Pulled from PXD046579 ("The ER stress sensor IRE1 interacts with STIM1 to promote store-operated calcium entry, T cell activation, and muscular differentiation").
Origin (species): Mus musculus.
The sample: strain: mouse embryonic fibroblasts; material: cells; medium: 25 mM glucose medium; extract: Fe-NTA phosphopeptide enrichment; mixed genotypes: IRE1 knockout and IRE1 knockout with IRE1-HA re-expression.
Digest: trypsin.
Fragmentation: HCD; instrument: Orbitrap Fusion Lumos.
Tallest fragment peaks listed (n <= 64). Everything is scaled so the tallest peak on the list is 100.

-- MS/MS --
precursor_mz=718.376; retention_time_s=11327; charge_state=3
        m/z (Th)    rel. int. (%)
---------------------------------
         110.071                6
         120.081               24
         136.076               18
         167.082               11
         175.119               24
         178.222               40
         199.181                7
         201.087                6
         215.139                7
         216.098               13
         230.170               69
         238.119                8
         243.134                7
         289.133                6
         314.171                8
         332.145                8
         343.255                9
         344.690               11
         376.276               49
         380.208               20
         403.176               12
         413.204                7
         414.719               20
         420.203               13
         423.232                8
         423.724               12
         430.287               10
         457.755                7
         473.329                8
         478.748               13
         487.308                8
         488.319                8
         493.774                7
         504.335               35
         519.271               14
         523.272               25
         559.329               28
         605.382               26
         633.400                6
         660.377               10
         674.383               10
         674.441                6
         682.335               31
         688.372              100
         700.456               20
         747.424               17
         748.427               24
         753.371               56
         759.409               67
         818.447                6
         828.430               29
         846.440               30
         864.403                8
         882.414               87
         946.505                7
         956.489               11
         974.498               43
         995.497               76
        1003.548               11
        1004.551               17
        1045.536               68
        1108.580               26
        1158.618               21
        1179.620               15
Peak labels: 175.12 = y1 +R; 420.20 = y3 +NM; 519.27 = y4 +V; 682.34 = y5 +Y; 753.37 = y6 +A; 882.41 = y7 +E; 995.50 = y8 +I; 1108.58 = y9 +L; 1179.62 = y10 +A; 343.26 = b1 +(tmt)-L; 430.29 = b2 +S; 559.33 = b3 +E; 688.37 = b4 +E; 759.41 = b5 +A; 846.44 = b6 +S; 974.50 = b7 +Q; 1045.54 = b8 +A; 1158.62 = b9 +L; 289.13 = y2-NH3; 403.18 = y3-NH3; 864.40 = y7-H2O; 828.43 = b6-H2O; 956.49 = b7-H2O; 660.38 = a4; 818.45 = a6; 946.51 = a7; 201.09 = int EA; 215.14 = int IE-CO; 216.10 = int SQ; 243.13 = int IE; 314.17 = int IEA; 136.08 = imm Y; 230.17 = whole tag
Hits:
  (tmt)-LSEEASQALIEAYVNMR - 99%
Chemical formula: C90[13C]4H154N23[15N]O31S | Calculated mass: 2152.1037 Da | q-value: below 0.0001 | Stretches of unproven order: N15-M16